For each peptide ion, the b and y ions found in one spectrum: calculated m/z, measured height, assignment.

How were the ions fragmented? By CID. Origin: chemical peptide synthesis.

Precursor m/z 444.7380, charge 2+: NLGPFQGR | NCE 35
228.134 35 b(2)+
232.140 3 y(2)+
285.156 11 b(3)+
302.664 5 y(5)++
331.174 9 y(6)++
360.199 2 y(3)+
387.716 9 y(7)++
604.320 28 y(5)+
661.342 100 y(6)+

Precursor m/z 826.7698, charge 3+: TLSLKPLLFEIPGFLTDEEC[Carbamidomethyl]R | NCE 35
302.171 3 b(3)+
335.150 4 y(2)+
415.255 3 b(4)+
464.192 5 y(3)+
507.323 2 b(9)++
535.235 1 y(8)++
543.350 7 b(5)+
563.745 1 y(9)++
571.845 22 b(10)++
593.235 7 y(4)+
612.272 100 y(10)++
628.387 27 b(11)++
640.403 1 b(6)+
668.814 12 y(11)++
676.913 3 b(12)++
705.424 3 b(13)++
708.262 22 y(5)+
733.335 2 y(12)++
753.487 2 b(7)+
778.958 19 b(14)++
806.869 4 y(13)++
809.309 38 y(6)+
835.500 2 b(15)++
863.411 1 y(14)++
866.571 6 b(8)+
886.024 15 b(16)++
922.393 22 y(7)+
943.537 10 b(17)++
968.480 2 y(16)++
1008.059 9 b(18)++
1013.639 5 b(9)+
1032.527 1 y(17)++
1069.462 6 y(8)+
1072.580 10 b(19)++
1126.483 9 y(9)+
1132.585 6 y(19)++
1142.682 31 b(10)+
1152.595 7 b(20)++
1223.536 74 y(10)+
1255.766 57 b(11)+

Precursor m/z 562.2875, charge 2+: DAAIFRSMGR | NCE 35
175.119 1 y(1)+
187.071 3 b(2)+
258.108 6 b(3)+
371.193 1 b(4)+
433.737 2 y(7)++
450.213 6 y(4)+
469.255 3 y(8)++
504.774 100 y(9)++
674.362 2 b(6)+
892.435 1 b(8)+
949.456 3 b(9)+

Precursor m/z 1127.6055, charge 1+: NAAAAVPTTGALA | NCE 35
498.267 4 b(6)+
630.346 100 y(7)+
696.367 1 b(8)+
729.414 10 y(8)+
797.415 5 b(9)+
800.451 3 y(9)+
854.437 4 b(10)+
871.488 2 y(10)+
925.474 18 b(11)+
942.525 1 y(11)+
1038.558 63 b(12)+

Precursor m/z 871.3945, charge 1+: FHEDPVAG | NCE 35
285.135 10 b(2)+
343.198 6 y(4)+
414.177 11 b(3)+
458.225 2 y(5)+
529.204 70 b(4)+
587.267 4 y(6)+
626.257 4 b(5)+
724.326 9 y(7)+
725.325 58 b(6)+
796.362 100 b(7)+

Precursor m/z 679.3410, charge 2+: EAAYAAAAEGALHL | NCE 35
201.087 1 b(2)+
269.161 10 y(2)+
272.124 7 b(3)+
382.245 7 y(3)+
435.187 8 b(4)+
453.282 16 y(4)+
462.251 1 y(10)++
506.225 12 b(5)+
510.303 43 y(5)+
543.783 4 y(11)++
577.262 20 b(6)+
579.301 9 y(12)++
613.794 69 b(13)++
614.820 100 y(13)++
639.346 37 y(6)+
648.299 34 b(7)+
710.383 48 y(7)+
719.336 18 b(8)+
781.420 52 y(8)+
848.378 27 b(9)+
852.457 53 y(9)+
905.400 14 b(10)+
923.495 37 y(10)+
976.437 7 b(11)+
1086.558 12 y(11)+
1089.521 9 b(12)+
1157.595 5 y(12)+

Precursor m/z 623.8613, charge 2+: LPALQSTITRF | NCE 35
211.144 6 b(2)+
282.181 22 b(3)+
322.187 7 y(2)+
395.265 10 b(4)+
423.235 15 y(3)+
426.732 1 y(7)++
483.274 3 y(8)++
518.793 4 y(9)++
523.324 16 b(5)+
536.319 11 y(4)+
541.322 53 b(10)++
567.319 100 y(10)++
610.356 4 b(6)+
637.367 14 y(5)+
711.404 2 b(7)+
724.399 49 y(6)+
824.488 3 b(8)+
852.457 50 y(7)+
965.541 20 y(8)+
1036.579 20 y(9)+
1081.636 2 b(10)+
1133.631 3 y(10)+

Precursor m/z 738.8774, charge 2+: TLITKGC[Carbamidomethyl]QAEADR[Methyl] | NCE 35
215.139 3 b(2)+
304.162 1 y(2)+
328.223 3 b(3)+
375.199 5 y(3)+
429.271 11 b(4)+
432.187 1 y(7)++
487.260 2 b(9)++
504.241 8 y(4)+
524.746 14 y(9)++
551.782 2 b(10)++
557.366 2 b(5)+
575.278 48 y(5)+
587.300 2 b(11)++
614.387 2 b(6)+
631.812 23 y(11)++
644.814 1 b(12)++
688.354 3 y(12)++
703.337 9 y(6)+
774.418 2 b(7)+
863.368 10 y(7)+
902.476 3 b(8)+
920.389 100 y(8)+
973.514 2 b(9)+
1048.484 17 y(9)+
1102.556 3 b(10)+
1149.532 16 y(10)+
1173.593 3 b(11)+
1262.616 4 y(11)+
1288.620 6 b(12)+

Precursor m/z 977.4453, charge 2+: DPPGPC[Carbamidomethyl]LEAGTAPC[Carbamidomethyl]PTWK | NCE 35
531.293 5 y(4)+
624.245 1 b(6)+
737.329 4 b(7)+
788.376 24 y(6)+
794.368 6 y(14)++
859.413 8 y(7)+
866.371 6 b(8)+
871.405 100 y(16)++
919.932 48 y(17)++
937.408 7 b(9)+
960.461 4 y(8)+
994.430 2 b(10)+
1017.482 8 y(9)+
1088.519 9 y(10)+
1095.478 5 b(11)+
1166.515 15 b(12)+
1217.562 6 y(11)+
1330.646 2 y(12)+
1423.598 3 b(14)+
1587.729 3 y(14)+
1644.751 4 y(15)+
1741.804 4 y(16)+

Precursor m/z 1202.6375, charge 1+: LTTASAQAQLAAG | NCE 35
459.256 1 y(5)+
530.293 1 y(6)+
545.293 1 b(6)+
658.352 5 y(7)+
673.352 2 b(7)+
729.389 4 y(8)+
744.389 9 b(8)+
872.447 17 b(9)+
887.458 2 y(10)+
985.531 50 b(10)+
988.506 4 y(11)+
1056.568 75 b(11)+
1127.605 100 b(12)+